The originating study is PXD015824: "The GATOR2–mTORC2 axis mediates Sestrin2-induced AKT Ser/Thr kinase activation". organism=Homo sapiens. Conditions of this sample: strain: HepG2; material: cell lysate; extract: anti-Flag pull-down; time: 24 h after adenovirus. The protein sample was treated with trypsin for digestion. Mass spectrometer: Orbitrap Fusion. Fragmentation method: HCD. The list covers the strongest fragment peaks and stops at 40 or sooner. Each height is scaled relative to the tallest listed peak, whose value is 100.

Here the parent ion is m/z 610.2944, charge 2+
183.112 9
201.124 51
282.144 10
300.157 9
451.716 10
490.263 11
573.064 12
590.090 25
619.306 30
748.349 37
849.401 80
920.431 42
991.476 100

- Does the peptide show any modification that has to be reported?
  No, none to report.

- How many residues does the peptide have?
  Residues: 11.

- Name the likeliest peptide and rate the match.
  EVAATEEDVTR (confidence 0.99)

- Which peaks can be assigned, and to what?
  201.124 (a2), 282.144 (b3-H2O), 300.157 (b3), 451.716 (y8-H2O++), 490.263 (y4), 619.306 (y5), 748.349 (y6), 849.401 (y7), 920.431 (y8), 991.476 (y9)

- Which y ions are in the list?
  y4, y5, y6, y7, y8 and y9.